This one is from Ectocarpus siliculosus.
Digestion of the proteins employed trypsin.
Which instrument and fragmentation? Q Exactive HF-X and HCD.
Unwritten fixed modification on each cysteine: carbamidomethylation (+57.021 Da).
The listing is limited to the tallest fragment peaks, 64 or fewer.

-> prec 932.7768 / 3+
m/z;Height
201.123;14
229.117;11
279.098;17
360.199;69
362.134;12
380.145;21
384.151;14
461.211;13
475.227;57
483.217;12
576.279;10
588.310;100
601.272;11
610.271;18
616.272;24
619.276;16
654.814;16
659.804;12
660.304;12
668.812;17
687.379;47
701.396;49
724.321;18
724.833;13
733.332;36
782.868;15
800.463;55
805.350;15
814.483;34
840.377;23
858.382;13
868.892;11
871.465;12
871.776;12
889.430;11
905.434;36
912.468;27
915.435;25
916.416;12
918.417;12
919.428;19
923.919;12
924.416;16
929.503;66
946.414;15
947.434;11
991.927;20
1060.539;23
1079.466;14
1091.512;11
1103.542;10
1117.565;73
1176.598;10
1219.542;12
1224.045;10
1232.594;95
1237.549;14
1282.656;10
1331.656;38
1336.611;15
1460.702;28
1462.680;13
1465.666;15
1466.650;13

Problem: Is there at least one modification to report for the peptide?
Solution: Modifications to report: none.

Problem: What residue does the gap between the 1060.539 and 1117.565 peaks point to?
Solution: Here the gap is 57.026, a match for glycine (G) with its residue mass of 57.021.

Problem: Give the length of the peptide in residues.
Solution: Number of residues: 25.

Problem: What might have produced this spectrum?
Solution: YDTVHGKYDGTVEVDGMDLILDGQR
Estimated confidence: confident

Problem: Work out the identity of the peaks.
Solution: 201.12 internal-TV, 229.12 internal-VE, 279.10 b2+, 360.20 y3+, 362.13 b3-H2O+, 380.15 b3+, 475.23 y4+, 588.31 y5+, 610.27 b11-H2O++, 616.27 b5+, 619.28 b11++, 659.80 b12-H2O++, 660.30 b12-NH3++, 668.81 b12++, 701.40 y6+, 724.32 b13-H2O++, 733.33 b13++, 782.87 b14++, 814.48 y7+, 840.38 b15++, 868.89 b16++, 912.47 y8-NH3+, 929.50 y8+, 947.43 b8-NH3+, 991.93 b18++, 1060.54 y9+, 1117.57 y10+, 1219.54 b11-H2O+, 1232.59 y11+, 1237.55 b11+, 1331.66 y12+, 1336.61 b12+, 1460.70 y13+, 1465.67 b13+